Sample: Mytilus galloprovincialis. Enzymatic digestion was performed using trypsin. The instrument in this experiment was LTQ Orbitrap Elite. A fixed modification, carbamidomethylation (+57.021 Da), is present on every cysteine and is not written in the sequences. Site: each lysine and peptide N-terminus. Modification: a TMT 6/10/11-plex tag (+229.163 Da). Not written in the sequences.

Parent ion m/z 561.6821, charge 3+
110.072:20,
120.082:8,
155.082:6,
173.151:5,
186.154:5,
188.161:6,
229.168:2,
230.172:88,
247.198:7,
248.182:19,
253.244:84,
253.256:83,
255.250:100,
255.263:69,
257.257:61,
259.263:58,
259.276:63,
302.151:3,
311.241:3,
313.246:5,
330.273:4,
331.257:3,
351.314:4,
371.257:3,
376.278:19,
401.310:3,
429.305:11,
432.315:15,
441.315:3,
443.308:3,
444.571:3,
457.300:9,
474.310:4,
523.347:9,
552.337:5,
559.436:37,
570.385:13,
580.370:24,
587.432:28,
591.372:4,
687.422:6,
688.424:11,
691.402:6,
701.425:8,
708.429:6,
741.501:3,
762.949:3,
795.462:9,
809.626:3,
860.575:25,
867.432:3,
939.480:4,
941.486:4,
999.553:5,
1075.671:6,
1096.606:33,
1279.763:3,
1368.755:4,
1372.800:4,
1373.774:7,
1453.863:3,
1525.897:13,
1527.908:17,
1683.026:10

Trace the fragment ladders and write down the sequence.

The 3+ precursor ion, m/z 561.6821, has neutral mass 1682.024 Da.

Start at 19.018 (water plus a proton) and follow the y series from the C-terminus:
y1 376.278: +357.260 = K(+229.16)
y2 523.347: +147.069 = F
y3 580.370: +57.023 = G
y4 708.429: +128.059 = Q
y5 795.462: +87.033 = S
y7 999.553: +204.091 = a gap that could be F + G
y8 1096.606: +97.053 = P
Step from the final y ion to the whole peptide (MH+): 586.43 = K(+229.16) with the terminal +229.16

b ladder from the N-terminus, baseline proton = 1.007:
b1 587.432: +586.425 = K(+229.16) with the terminal +229.16
b3 741.501: +154.069 = a gap that could be G + P

Joining the ladders at b 741.501 and y 999.553: 57.01 = G
Joining the ladders at b 741.501 and y 795.462: 147.08 = F

The peptide matched here is KPGFSQGFK; its mass is calculated as 1682.012 Da.

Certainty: confident
Ion assignments: y1 = 376.278; y2 = 523.347; y3 = 580.370; y4 = 708.429; y5 = 795.462; y7 = 999.553; y8 = 1096.606; b1 = 587.432; b3 = 741.501; b3++ = 371.257; b6++ = 552.337; y4-NH3 = 691.402; a1 = 559.436; precursor = 1683.026; Imm-F = 120.082; cleaved tag = 230.172